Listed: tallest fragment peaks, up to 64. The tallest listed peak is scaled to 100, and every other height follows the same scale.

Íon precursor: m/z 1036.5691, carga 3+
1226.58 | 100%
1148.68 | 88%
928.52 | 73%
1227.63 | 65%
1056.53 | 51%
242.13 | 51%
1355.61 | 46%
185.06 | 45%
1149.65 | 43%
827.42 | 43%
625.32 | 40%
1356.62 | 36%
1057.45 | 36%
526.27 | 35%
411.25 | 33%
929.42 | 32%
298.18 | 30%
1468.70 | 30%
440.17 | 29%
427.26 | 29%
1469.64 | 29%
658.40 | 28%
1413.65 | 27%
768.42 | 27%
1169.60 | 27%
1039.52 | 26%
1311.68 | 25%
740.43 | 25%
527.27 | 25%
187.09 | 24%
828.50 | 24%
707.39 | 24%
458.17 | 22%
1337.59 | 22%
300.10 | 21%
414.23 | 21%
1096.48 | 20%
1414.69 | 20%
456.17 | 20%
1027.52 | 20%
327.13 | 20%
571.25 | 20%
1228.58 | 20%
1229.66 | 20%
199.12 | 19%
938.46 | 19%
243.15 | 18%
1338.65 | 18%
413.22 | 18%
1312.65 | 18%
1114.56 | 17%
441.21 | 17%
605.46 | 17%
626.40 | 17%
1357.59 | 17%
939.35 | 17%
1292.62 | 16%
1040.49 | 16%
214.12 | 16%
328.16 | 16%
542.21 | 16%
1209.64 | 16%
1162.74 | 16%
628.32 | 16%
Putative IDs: {"IAGITAMLQQSLEGLLLEGLQTSDVDIIR(+10.01)": "99%"}
Chemical formula: C129[13C]6H233N31[15N]4O45S | Theoretical neutral mass: 3106.6823 Da | Error: +1.0 ppm | Backbone bonds with an ion: 18 of 28 | Protein match: Conserved oligomeric Golgi complex subunit 2 (COG2, Q14746) | Location: 200-228 | Organism: Homo sapiens | Measured neutral mass: 3106.685 Da | Order not shown by the fragments: I1-G3, I4-T5, A6-M7, L8-Q10, L12-G14, I28-R29
Peak identities:
185.06,y1 or b2
214.12,a3
242.13,b3
298.18,y2
411.25,y3
414.23,y7(2+)
456.17,b5
526.27,y4
625.32,y5
626.40,y5 M+1
658.40,b7
707.39,b14(2+)
740.43,y6
827.42,y7
828.50,y7 M+1
928.52,y8
929.42,y8 M+1
1027.52,b10
1039.52,y9-NH3
1040.49,y9-NH3 M+1
1056.53,y9
1057.45,y9 M+1
1114.56,b11
1169.60,y10
1209.64,b12-H2O or y11-NH3
1226.58,y11
1337.59,y12-H2O
1355.61,y12
1413.65,b14
1414.69,b14 M+1
1468.70,y13
1469.64,y13 M+1

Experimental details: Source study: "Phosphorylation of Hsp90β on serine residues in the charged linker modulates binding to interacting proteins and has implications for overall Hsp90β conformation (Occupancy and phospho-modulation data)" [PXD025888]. The sample originates from Homo sapiens. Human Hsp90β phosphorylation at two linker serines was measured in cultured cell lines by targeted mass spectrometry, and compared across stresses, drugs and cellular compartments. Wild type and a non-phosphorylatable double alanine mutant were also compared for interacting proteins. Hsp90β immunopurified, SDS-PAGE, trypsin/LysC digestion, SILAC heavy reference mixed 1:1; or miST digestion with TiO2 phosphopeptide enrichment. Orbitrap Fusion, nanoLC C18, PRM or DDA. MS/MS acquired on Orbitrap Fusion. Low-resolution MS/MS; allow 0.5 m/z on fragment masses.